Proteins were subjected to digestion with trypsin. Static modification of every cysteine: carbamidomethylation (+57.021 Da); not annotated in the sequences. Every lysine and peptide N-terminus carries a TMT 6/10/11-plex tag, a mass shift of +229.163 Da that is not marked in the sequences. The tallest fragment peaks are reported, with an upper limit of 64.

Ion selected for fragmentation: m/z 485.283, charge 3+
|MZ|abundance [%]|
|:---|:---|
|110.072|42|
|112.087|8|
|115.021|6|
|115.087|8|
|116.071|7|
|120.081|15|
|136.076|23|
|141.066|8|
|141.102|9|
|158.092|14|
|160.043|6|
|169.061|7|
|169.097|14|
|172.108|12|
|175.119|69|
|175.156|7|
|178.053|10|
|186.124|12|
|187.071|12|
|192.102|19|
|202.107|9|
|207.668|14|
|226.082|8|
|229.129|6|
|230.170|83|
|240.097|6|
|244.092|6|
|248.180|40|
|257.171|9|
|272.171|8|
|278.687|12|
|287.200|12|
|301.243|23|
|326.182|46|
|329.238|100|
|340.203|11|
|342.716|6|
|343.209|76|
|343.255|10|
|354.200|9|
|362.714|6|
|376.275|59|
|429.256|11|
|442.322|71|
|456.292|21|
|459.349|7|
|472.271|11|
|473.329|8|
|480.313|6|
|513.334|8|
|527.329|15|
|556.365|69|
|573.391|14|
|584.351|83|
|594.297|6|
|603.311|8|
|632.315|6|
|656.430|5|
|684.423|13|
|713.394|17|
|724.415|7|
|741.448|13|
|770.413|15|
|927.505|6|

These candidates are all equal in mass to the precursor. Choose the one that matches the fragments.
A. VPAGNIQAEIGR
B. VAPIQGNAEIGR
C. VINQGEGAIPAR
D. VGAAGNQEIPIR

C. Matched b and y ion counts: 2 for A, 2 for B, 14 for C and 2 for D.

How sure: high, 99%
What each peak is: b1 at 329.24 | y6 at 584.35 | tag ion at 230.17 | y3 at 343.21 | b2 at 442.32 | y1 at 175.12 | b3 at 556.37 | y3-17 at 326.18 | a1 at 301.24 | y4 at 456.29 | y7 at 713.39 | y8 at 770.41 | y5 at 527.33 | y1-17 at 158.09 | int PA at 169.10 | b5 at 741.45 | b4 at 684.42 | y3^2+ at 172.11 | int GE at 187.07 | int PA-28 at 141.10 | int GEG-18 at 226.08 | Imm-R-17 at 112.09 | int GE-18 at 169.06 | b5-17 at 724.42 | int GEG at 244.09 | y2-17 at 229.13 | b7 at 927.51 | a4 at 656.43